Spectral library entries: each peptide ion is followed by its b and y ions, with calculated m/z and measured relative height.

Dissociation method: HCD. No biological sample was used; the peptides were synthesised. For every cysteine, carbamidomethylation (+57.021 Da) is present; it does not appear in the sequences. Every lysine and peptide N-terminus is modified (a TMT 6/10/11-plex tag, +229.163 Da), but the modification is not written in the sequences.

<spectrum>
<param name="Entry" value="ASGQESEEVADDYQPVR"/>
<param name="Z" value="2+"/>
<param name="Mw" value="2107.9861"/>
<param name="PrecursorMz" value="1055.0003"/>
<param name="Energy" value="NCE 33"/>
<moz>175.119 301.207 371.240 388.239 445.261 499.299 573.319 662.362 702.362 777.389 789.394 892.416 918.437 963.453 1047.479 1062.521 1146.548 1191.564 1217.585 1332.612 1407.639 1447.639 1536.681 1808.793</moz>
<intensity>22 28 22 17 6 6 17 100 28 61 11 6 17 11 28 11 17 11 11 28 17 33 6 6</intensity>
<ann>"y1" "b1" "y3" "b2" "b3" "y4" "b4" "y5" "b5" "y6" "b6" "y7" "b7" "y8" "b8" "y9" "b9" "y10" "b10" "b11" "y12" "b12" "y13" "y16"</ann>
</spectrum>

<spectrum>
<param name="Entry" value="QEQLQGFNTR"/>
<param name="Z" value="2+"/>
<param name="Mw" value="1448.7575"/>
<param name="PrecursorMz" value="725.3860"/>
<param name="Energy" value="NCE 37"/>
<moz>175.119 276.167 358.229 390.210 487.271 537.278 594.299 615.330 722.358 728.414 835.442 856.473 913.494 963.501 1060.562 1092.543 1174.605</moz>
<intensity>62 19 66 11 68 9 32 100 30 65 30 53 52 51 23 57 17</intensity>
<ann>"y1" "y2" "b1" "y3" "b2" "y4" "y5" "b3" "y6" "b4" "y7" "b5" "b6" "y8" "b7" "y9" "b8"</ann>
</spectrum>

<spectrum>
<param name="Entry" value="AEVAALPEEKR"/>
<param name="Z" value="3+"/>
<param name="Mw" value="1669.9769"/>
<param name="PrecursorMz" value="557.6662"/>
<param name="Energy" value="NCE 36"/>
<moz>175.119 266.692 301.207 331.213 430.250 444.261 500.803 529.318 532.377 536.322 571.840 600.355 621.374 671.393 685.896 748.940 784.477 887.515 1000.599 1071.636 1139.615 1142.673</moz>
<intensity>73 65 21 38 13 34 9 33 6 4 24 56 9 100 23 26 38 40 5 6 5 6</intensity>
<ann>"y1" "y2^2" "b1" "y3^2" "b2" "y5^2" "y6^2" "b3" "y2" "y7^2" "y8^2" "b4" "y9^2" "b5" "y10^2" "b10^2" "b6" "y5" "y6" "y7" "b9" "y8"</ann>
</spectrum>

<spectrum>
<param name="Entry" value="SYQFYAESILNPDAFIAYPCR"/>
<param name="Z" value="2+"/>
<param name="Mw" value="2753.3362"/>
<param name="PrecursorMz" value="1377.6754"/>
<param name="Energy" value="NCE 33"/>
<moz>175.119 317.202 335.150 432.202 480.266 595.266 608.324 666.303 755.393 779.387 918.456 926.455 989.493 997.492 1112.519 1118.536 1205.568 1209.572 1318.652 1323.615 1431.736 1436.699 1545.779 1549.783 1636.815 1757.858 1765.858 1836.895</moz>
<intensity>10 29 2 73 29 28 70 33 56 19 51 13 42 100 5 54 33 63 21 30 24 23 23 7 13 6 6 7</intensity>
<ann>"y1" "b1" "y2" "y3" "b2" "y4" "b3" "y5" "b4" "y6" "b5" "y7" "b6" "y8" "y9" "b7" "b8" "y10" "b9" "y11" "b10" "y12" "b11" "y13" "y14" "b13" "y15" "y16"</ann>
</spectrum>

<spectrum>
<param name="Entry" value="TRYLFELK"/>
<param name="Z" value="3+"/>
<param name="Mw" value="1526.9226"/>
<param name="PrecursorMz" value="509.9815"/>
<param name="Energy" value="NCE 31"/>
<moz>244.163 245.184 309.705 325.695 331.218 376.276 382.237 383.239 455.771 487.319 489.360 520.292 576.834 599.363 618.402 650.382 763.466 765.471 878.555 910.535 1039.577 1041.618 1152.661</moz>
<intensity>28 5 1 11 2 74 13 5 17 3 100 73 19 5 64 17 4 40 9 4 11 8 5</intensity>
<ann>"b2^2" "y2^2" "y3^2" "b3^2" "b1" "y1" "b4^2" "y4^2" "b5^2" "b2" "y2" "b6^2" "b7^2" "y7^2" "y3" "b3" "b4" "y4" "y5" "b5" "b6" "y6" "b7"</ann>
</spectrum>